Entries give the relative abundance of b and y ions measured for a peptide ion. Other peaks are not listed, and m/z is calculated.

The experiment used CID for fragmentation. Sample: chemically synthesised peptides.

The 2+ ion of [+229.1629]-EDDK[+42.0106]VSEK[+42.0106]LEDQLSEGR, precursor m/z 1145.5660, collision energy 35
BEGIN PEAKS
359.213=0.090 = b1
361.183=0.020 = y3
448.215=0.070 = y4
474.240=0.450 = b2
523.759=0.020 = y9++
561.299=0.060 = y5
589.267=1.000 = b3
622.814=0.010 = b8++
673.333=0.260 = y11++
689.358=0.800 = y6
716.849=0.020 = y12++
759.372=0.430 = b4
801.391=0.020 = b11++
804.385=0.250 = y7
851.436=0.030 = y14++
858.441=0.480 = b5
865.420=0.020 = b12++
908.950=0.020 = y15++
921.962=0.020 = b13++
933.427=0.170 = y8
945.473=0.190 = b6
965.478=0.020 = b14++
966.463=0.030 = y16++
1030.000=0.060 = b15++
1046.511=0.210 = y9
1058.510=0.090 = b16++
1074.515=0.330 = b7
1216.617=0.240 = y10
1244.621=0.220 = b8
1345.659=0.060 = y11
1357.705=0.130 = b9
1432.691=0.300 = y12
1486.747=0.140 = b10
1531.760=0.100 = y13
1601.774=0.270 = b11
1701.865=0.190 = y14
1729.833=0.040 = b12
1816.892=0.070 = y15
1842.917=0.030 = b13
1931.919=0.040 = y16
END PEAKS

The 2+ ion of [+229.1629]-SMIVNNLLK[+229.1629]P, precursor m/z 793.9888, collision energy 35
BEGIN PEAKS
448.243=0.060 = b2
473.328=0.050 = y2
513.829=0.030 = y7++
561.327=0.070 = b3
586.413=0.030 = y3
635.891=0.010 = y9++
660.395=0.060 = b4
699.497=0.030 = y4
736.457=1.000 = b9++
774.438=0.030 = b5
813.540=0.020 = y5
888.481=0.030 = b6
927.582=0.040 = y6
1001.565=0.050 = b7
1026.651=0.050 = y7
1114.649=0.070 = b8
1139.735=0.020 = y8
1270.775=0.010 = y9
END PEAKS

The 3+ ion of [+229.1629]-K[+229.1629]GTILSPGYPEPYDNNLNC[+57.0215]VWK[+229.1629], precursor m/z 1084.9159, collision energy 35
BEGIN PEAKS
331.215=0.014 = y3++
373.252=0.014 = b3++
376.276=0.211 = y1
429.794=0.028 = b4++
486.336=0.085 = b5++
529.852=0.127 = b6++
562.355=0.141 = y2
581.816=0.014 = y7++
587.428=0.028 = b1
606.889=0.099 = b8++
638.837=0.028 = y8++
644.450=0.056 = b2
661.423=0.070 = y3
688.421=0.239 = b9++
696.351=0.028 = y9++
736.948=0.056 = b10++
745.497=0.042 = b3
777.882=0.028 = y10++
801.469=0.183 = b11++
821.454=0.085 = y4
826.409=0.366 = y11++
849.995=0.042 = b12++
858.581=0.056 = b4
890.930=0.056 = y12++
931.527=0.127 = b13++
935.497=0.211 = y5
939.456=0.465 = y13++
971.665=0.211 = b5
989.040=0.451 = b14++
1020.988=1.000 = y14++
1046.062=0.197 = b15++
1048.581=0.662 = y6
1049.499=0.366 = y15++
1058.697=0.451 = b6
1098.025=0.211 = y16++
1141.541=0.099 = y17++
1155.750=0.028 = b7
1159.625=0.169 = b17++
1162.624=0.085 = y7
1198.083=0.028 = y18++
1212.772=0.113 = b8
1216.647=0.127 = b18++
1254.625=0.056 = y19++
1276.667=0.127 = y8
1296.662=0.085 = b19++
1333.660=0.028 = y21++
1346.196=0.113 = b20++
1375.835=0.479 = b9
1391.694=0.070 = y9
1439.236=0.113 = b21++
1472.888=0.042 = b10
1554.757=0.014 = y10
1601.930=0.211 = b11
1651.810=0.169 = y11
1862.046=0.028 = b13
1877.905=0.113 = y13
END PEAKS

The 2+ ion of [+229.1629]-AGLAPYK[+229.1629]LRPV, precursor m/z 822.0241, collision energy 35
BEGIN PEAKS
301.207=0.130 = b1
358.229=0.240 = b2
371.240=0.020 = y3
471.313=0.540 = b3
484.324=0.040 = y4
542.350=0.480 = b4
551.353=0.100 = y7++
580.366=0.080 = b7++
586.871=0.070 = y8++
636.908=0.060 = b8++
639.403=0.010 = b5
643.413=0.020 = y9++
671.924=0.060 = y10++
714.958=0.580 = b9++
763.485=0.090 = b10++
802.466=0.030 = b6
841.582=0.050 = y5
1004.645=0.040 = y6
1101.698=1.000 = y7
1159.724=0.060 = b7
1172.735=0.400 = y8
1272.808=0.050 = b8
1285.819=0.060 = y9
1342.841=0.220 = y10
END PEAKS

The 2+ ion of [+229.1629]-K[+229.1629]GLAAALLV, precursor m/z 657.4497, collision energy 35
BEGIN PEAKS
415.292=0.030 = y4
450.308=0.070 = b5++
486.329=0.390 = y5
542.368=1.000 = b7++
587.428=0.010 = b1
598.910=0.780 = b8++
828.571=0.020 = b4
899.608=0.020 = b5
970.645=0.030 = b6
1083.729=0.030 = b7
END PEAKS

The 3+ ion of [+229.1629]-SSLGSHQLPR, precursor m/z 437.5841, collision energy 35
BEGIN PEAKS
136.589=0.010 = y2++
175.119=0.120 = y1
257.161=0.020 = y4++
272.172=0.220 = y2
317.202=0.020 = b1
325.690=0.430 = y5++
369.206=0.130 = y6++
385.256=1.000 = y3
397.717=0.140 = y7++
399.719=0.600 = b6++
404.234=0.190 = b2
454.259=0.080 = y8++
463.748=0.600 = b7++
497.775=0.030 = y9++
513.314=0.780 = y4
517.318=0.090 = b3
520.290=0.160 = b8++
568.817=0.060 = b9++
574.340=0.110 = b4
650.373=0.090 = y5
661.372=0.230 = b5
737.405=0.030 = y6
794.427=0.050 = y7
798.431=0.040 = b6
END PEAKS

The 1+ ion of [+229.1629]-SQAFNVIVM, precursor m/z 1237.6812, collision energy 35
BEGIN PEAKS
445.261=0.040 = b2
516.298=0.070 = b3
663.366=0.120 = b4
777.409=0.410 = b5
876.478=0.830 = b6
989.562=1.000 = b7
1088.630=0.880 = b8
END PEAKS

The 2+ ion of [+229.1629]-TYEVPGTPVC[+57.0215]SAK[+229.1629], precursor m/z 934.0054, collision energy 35
BEGIN PEAKS
331.218=0.030 = b1
376.276=0.100 = y1
447.313=0.040 = y2
494.281=0.050 = b2
534.345=0.030 = y3
573.313=0.020 = y9++
622.847=0.020 = y10++
623.324=0.640 = b3
687.368=0.020 = y11++
694.376=0.160 = y4
722.392=0.700 = b4
793.444=0.020 = y5
819.445=0.030 = b5
876.466=0.060 = b6
890.497=0.390 = y6
977.514=0.140 = b7
991.544=0.030 = y7
1048.566=0.060 = y8
1074.567=0.010 = b8
1145.619=1.000 = y9
1173.635=0.040 = b9
1244.687=0.130 = y10
1333.666=0.010 = b10
1373.730=0.040 = y11
1420.698=0.010 = b11
1491.735=0.060 = b12
1536.793=0.040 = y12
END PEAKS

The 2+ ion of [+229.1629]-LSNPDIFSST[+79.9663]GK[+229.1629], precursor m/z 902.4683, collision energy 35
BEGIN PEAKS
343.254=0.660 = b1
376.276=0.410 = y1
430.286=0.130 = b2
433.297=1.000 = y2
468.225=0.030 = y6++
544.329=0.370 = b3
582.281=0.030 = y8++
614.311=0.030 = y3
630.807=0.040 = y9++
641.382=0.040 = b4
701.343=0.040 = y4
731.345=0.090 = y11++
756.409=0.740 = b5
788.375=0.110 = y5
935.444=0.110 = y6
1016.561=0.270 = b7
1048.528=0.330 = y7
1103.593=0.130 = b8
1163.555=0.090 = y8
1190.625=0.060 = b9
1260.607=0.210 = y9
1371.640=0.030 = b10
1374.650=0.080 = y10
1428.661=0.070 = b11
1461.682=0.480 = y11
END PEAKS

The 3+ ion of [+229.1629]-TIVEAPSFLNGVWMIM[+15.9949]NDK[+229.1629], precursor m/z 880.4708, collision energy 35
BEGIN PEAKS
331.218=0.064 = b1
376.276=0.645 = y1
433.236=0.064 = y5++
444.302=0.097 = b2
491.303=0.258 = y2
498.756=0.129 = y6++
543.370=0.161 = b3
591.796=0.322 = y7++
605.346=0.355 = y3
641.330=0.064 = y8++
672.413=0.355 = b4
726.862=0.097 = y10++
743.450=0.774 = b5
752.381=0.903 = y4
783.404=0.097 = y11++
840.503=0.226 = b6
856.939=0.355 = y12++
865.465=1.000 = y5
927.535=0.161 = b7
948.981=0.129 = y14++
984.500=0.064 = y15++
996.506=0.484 = y6
1049.021=0.129 = y16++
1074.603=0.226 = b8
1098.555=0.097 = y17++
1155.097=0.129 = y18++
1182.585=0.548 = y7
1187.687=0.193 = b9
1301.730=0.129 = b10
1358.752=0.064 = b11
1452.718=0.032 = y10
1457.820=0.355 = b12
1643.899=0.032 = b13
1774.940=0.032 = b14
END PEAKS

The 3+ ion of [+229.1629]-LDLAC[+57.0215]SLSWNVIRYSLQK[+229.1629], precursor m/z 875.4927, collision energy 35
BEGIN PEAKS
343.254=0.073 = b1
376.276=0.115 = y1
458.281=0.479 = b2
504.334=0.094 = y2
512.311=0.021 = y6++
568.853=0.042 = y7++
571.365=0.125 = b3
617.418=0.073 = y3
618.387=0.062 = y8++
642.402=0.146 = b4
675.409=0.042 = y9++
704.450=0.115 = y4
768.448=0.073 = y10++
802.433=0.094 = b5
811.964=0.156 = y11++
867.514=0.115 = y5
868.506=0.052 = y12++
879.482=0.031 = b13++
889.465=0.062 = b6
912.022=0.115 = y13++
961.014=0.031 = b14++
992.038=0.250 = y14++
1002.549=0.104 = b7
1004.530=0.094 = b15++
1023.615=0.031 = y6
1027.556=0.365 = y15++
1061.072=0.031 = b16++
1084.098=1.000 = y16++
1089.581=0.115 = b8
1125.101=0.198 = b17++
1136.699=0.031 = y7
1141.612=0.469 = y17++
1235.767=0.656 = y8
1275.661=0.010 = b9
1349.810=0.031 = y9
1389.703=0.042 = b10
1488.772=0.031 = b11
1535.890=0.021 = y10
1622.922=0.021 = y11
END PEAKS

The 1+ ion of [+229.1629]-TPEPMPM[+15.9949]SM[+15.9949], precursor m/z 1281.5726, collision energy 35
BEGIN PEAKS
497.173=0.200 = y4
557.313=0.460 = b3
654.366=0.040 = b4
725.267=0.370 = y6
785.406=1.000 = b5
854.309=0.010 = y7
882.459=0.020 = b6
951.362=0.860 = y8
1029.495=0.100 = b7
1116.527=0.250 = b8
END PEAKS